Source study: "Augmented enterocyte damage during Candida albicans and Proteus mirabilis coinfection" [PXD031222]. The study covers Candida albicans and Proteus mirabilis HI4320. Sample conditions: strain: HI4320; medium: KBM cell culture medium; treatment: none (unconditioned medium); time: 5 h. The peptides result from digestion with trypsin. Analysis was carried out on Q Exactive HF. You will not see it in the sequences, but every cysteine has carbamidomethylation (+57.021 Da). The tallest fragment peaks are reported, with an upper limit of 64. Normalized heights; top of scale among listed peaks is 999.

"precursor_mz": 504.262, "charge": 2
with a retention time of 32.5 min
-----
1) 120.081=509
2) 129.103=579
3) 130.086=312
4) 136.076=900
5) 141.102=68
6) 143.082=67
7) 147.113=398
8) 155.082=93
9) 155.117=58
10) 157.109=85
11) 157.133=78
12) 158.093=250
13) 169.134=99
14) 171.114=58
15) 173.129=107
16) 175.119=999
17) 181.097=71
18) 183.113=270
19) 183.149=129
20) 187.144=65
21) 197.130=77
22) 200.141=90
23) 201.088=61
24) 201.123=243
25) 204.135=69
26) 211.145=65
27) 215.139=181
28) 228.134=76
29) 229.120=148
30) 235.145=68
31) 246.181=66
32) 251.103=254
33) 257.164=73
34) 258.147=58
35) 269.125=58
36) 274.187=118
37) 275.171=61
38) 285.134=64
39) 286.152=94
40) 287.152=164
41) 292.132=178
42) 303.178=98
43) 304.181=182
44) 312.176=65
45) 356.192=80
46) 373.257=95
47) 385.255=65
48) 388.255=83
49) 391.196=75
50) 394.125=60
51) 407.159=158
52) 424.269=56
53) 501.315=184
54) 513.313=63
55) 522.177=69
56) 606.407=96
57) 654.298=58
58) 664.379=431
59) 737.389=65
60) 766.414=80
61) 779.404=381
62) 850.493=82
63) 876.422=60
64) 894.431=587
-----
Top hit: IDDYQVVR
ID confidence: almost certain, 99%
Modifications: none
Molecular formula: C44H70N12O15
Theoretical neutral mass: 1006.5084 Da
Explained intensity: 49%
Bonds covered: 7 of 7
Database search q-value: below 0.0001
Protein match: Phosphoserine phosphatase (serB, B4EWX5)
Position in protein: 72-79
Stretches of unproven order: none
Peak labels:
y1 +R: 175.119
y2 +V: 274.187
y3 +V: 373.257
y4 +Q: 501.315
y5 +Y: 664.379
y6 +D: 779.404
y7 +D: 894.431
b2 +ID: 229.120
y1-H2O: 157.109
y1-NH3: 158.093
y2-NH3: 257.164
y7-H2O: 876.422
a2: 201.123
int QV-CO: 200.141
int QV: 228.134
int YQ: 292.132
int YQV: 391.196
int DDY: 394.125
int DYQ: 407.159
imm(Y): 136.076